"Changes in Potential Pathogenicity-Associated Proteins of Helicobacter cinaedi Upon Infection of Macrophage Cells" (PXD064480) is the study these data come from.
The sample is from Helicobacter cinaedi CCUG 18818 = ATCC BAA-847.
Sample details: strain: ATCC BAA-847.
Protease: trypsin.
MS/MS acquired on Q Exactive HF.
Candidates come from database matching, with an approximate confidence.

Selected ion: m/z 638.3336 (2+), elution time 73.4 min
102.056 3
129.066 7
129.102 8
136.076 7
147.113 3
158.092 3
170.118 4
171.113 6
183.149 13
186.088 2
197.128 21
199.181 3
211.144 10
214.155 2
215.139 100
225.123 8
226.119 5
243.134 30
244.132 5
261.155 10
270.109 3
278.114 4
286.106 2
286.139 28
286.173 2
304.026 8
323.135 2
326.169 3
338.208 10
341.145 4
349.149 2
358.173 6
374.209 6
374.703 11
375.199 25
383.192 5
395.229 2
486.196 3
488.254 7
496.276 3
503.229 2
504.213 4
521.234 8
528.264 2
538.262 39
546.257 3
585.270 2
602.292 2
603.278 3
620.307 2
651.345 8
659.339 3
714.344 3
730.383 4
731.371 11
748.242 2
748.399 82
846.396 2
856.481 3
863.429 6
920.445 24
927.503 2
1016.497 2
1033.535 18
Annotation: 147.11 y1 +K; 261.16 y2 +N; 375.20 y3 +N; 538.26 y4 +Y; 651.35 y5 +I; 748.40 y6 +P; 374.70 y6^2; 863.43 y7 +D; 920.45 y8 +G; 1033.54 y9 +L; 243.13 b2 +EI; 528.26 b5 +LGD; 129.10 y1-H2O; 244.13 y2-NH3; 358.17 y3-NH3; 521.23 y4-NH3; 731.37 y6-NH3; 846.40 y7-NH3; 1016.50 y9-NH3; 225.12 b2-H2O; 338.21 b3-H2O; 395.23 b4-H2O; 102.06 a1; 215.14 a2; 171.11 internal LG; 183.15 internal PI-CO; 211.14 internal PI; 270.11 internal GDP; 278.11 internal YN; 286.14 internal LGD; 326.17 internal DPI; 374.21 internal PIY; 383.19 internal LGDP; 488.25 internal PIYN; 602.29 internal PIYNN; 136.08 imm Y
Candidate sequences:
- EILGDPIYNNK, probability 99%
Theoretical neutral mass: 1274.6507 Da | Precursor error: +1.6 ppm | Share of listed intensity explained: 83% | Backbone bonds with an ion: 9 of 10 | Protein: Small ribosomal subunit protein uS7 (rpsG, A0AAI8MPA9) | Protein positions: 10-20 | Organism: Helicobacter cinaedi | Stretches of unproven order: E1-I2